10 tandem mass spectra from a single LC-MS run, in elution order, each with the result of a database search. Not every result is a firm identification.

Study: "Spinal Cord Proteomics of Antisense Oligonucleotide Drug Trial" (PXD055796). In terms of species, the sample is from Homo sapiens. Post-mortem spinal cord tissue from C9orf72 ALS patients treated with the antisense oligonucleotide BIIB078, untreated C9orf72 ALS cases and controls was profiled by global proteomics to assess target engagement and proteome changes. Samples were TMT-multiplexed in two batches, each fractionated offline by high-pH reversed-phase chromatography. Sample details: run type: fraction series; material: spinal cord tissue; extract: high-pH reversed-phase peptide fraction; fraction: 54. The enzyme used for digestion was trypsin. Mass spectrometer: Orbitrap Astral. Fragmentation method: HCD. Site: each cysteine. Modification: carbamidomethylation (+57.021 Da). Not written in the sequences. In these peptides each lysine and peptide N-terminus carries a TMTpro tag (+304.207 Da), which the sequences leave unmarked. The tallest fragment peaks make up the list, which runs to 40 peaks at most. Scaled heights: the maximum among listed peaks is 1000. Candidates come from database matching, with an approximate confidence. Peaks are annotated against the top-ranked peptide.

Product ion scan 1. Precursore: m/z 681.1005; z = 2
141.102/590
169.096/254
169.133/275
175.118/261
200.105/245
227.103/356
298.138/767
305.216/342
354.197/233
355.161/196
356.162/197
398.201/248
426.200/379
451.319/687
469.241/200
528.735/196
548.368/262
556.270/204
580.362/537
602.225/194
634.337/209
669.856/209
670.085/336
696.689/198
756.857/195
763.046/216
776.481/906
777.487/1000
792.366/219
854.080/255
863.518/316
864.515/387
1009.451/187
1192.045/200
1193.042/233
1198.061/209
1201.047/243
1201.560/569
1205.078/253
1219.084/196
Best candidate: unidentified

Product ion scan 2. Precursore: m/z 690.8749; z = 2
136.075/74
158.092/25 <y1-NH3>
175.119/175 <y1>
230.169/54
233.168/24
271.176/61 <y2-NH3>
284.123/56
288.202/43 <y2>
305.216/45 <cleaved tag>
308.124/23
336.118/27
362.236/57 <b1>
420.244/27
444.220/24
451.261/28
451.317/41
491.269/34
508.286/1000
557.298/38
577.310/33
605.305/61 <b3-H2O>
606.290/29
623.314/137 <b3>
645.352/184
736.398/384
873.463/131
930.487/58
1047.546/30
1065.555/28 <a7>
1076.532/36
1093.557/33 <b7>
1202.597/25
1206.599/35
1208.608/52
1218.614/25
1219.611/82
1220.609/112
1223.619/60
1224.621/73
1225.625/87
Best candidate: GCTVEELLR [low]

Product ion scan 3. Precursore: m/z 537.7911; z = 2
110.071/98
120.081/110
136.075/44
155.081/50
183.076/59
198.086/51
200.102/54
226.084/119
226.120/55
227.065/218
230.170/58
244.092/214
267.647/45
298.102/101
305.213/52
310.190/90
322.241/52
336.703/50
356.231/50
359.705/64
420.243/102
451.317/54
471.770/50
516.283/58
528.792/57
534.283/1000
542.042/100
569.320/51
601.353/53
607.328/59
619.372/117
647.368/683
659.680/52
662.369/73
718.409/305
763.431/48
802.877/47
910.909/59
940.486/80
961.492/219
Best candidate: no reliable match

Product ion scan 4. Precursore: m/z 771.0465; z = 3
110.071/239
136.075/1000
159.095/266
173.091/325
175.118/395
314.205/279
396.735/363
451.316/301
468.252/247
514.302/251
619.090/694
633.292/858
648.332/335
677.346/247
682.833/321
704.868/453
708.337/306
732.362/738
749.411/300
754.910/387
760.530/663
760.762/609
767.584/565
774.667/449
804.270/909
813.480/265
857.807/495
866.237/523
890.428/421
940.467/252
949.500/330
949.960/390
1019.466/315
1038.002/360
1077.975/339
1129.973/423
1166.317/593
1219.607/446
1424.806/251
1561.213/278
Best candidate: no confident match

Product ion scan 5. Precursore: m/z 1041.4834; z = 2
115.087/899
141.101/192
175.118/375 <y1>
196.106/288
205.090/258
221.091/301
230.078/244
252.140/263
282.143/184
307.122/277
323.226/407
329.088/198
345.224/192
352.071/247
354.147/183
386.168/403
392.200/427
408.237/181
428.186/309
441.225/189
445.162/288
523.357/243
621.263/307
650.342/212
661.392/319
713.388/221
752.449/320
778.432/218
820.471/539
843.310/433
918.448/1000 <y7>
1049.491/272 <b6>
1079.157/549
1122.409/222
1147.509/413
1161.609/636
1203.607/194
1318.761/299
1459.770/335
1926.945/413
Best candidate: MEASYYDNIMEQQR [low]

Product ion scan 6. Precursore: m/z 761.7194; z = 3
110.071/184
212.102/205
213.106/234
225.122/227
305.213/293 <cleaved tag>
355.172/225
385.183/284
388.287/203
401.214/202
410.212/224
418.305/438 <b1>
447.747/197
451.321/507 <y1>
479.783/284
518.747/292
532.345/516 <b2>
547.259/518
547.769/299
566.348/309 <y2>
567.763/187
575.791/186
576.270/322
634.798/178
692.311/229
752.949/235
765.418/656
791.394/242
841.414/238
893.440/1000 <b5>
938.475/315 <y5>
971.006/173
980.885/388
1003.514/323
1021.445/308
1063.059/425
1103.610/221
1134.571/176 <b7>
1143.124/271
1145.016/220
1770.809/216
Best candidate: INMDDLQPNENEDK [fairly high]

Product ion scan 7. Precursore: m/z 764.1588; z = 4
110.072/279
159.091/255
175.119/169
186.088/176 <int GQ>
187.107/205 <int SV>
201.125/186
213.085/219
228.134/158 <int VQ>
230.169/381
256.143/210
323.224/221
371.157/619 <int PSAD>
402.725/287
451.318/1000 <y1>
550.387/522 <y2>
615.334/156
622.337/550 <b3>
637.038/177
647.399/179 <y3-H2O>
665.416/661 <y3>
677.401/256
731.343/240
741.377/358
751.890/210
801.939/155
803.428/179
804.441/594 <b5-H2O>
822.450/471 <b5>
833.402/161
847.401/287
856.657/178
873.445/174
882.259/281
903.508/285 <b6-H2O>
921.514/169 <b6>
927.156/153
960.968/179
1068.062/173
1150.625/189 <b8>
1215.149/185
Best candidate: TTDLSVQTPSADLEVQDGQVDVK [fairly high]

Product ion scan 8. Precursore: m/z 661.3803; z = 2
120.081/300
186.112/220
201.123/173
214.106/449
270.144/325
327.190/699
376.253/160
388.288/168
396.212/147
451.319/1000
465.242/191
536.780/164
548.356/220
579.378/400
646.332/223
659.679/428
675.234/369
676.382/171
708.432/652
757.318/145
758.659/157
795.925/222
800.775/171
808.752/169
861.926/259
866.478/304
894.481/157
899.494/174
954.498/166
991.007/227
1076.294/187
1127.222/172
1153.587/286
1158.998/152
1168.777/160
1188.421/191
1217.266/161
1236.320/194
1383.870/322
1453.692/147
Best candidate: none found

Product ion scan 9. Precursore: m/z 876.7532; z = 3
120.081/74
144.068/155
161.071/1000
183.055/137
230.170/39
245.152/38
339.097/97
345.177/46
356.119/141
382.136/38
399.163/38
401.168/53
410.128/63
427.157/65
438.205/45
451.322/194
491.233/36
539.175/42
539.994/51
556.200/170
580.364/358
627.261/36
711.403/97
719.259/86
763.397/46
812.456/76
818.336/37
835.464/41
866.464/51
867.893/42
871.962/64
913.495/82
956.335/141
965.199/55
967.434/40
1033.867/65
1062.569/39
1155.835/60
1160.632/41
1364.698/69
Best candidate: unassigned

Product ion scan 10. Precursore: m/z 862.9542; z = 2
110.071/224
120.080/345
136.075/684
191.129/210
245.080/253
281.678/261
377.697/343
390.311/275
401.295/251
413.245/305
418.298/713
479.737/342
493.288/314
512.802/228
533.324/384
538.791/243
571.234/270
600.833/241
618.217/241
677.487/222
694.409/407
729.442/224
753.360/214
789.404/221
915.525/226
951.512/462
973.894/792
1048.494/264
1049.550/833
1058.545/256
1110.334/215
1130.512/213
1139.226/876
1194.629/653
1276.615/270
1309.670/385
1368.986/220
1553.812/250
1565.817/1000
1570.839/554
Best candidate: unassigned